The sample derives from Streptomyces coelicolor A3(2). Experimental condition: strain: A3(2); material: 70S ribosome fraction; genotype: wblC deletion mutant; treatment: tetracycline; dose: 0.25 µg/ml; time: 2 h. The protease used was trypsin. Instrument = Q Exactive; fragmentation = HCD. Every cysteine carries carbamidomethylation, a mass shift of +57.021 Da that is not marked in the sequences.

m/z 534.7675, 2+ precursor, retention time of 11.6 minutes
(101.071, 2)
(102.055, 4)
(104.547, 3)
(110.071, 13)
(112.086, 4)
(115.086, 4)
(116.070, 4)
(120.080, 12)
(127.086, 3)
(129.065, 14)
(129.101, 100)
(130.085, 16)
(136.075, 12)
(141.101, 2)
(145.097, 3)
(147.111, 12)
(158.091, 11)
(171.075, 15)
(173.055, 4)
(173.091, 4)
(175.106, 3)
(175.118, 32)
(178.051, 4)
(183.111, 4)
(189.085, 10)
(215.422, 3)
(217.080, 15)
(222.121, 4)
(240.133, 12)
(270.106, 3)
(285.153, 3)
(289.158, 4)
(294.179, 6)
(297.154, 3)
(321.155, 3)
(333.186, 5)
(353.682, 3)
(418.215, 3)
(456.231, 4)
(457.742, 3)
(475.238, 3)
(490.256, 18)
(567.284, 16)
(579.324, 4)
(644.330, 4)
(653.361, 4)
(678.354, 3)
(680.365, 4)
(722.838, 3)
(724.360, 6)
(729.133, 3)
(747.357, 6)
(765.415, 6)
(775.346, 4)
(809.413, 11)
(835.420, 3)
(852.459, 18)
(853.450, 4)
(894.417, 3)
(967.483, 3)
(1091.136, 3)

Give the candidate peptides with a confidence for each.
- TDSSVREFK	99%

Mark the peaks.
m/z 147.111: y1
m/z 294.179: y2
m/z 579.324: y4
m/z 765.415: y6
m/z 852.459: y7
m/z 967.483: y8
m/z 217.080: b2
m/z 775.346: b7
m/z 129.101: y1-H2O
m/z 130.085: y1-NH3
m/z 835.420: y7-NH3
m/z 418.215: y7-NH3^2
m/z 475.238: y8-H2O^2
m/z 189.085: a2
m/z 747.357: a7
m/z 102.055: imm(E)
m/z 112.086: imm(R-NH3)
m/z 120.080: imm(F)

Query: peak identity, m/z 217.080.
At m/z 217.080: b2, corresponding to the first 2 residues (TD), charge 1+.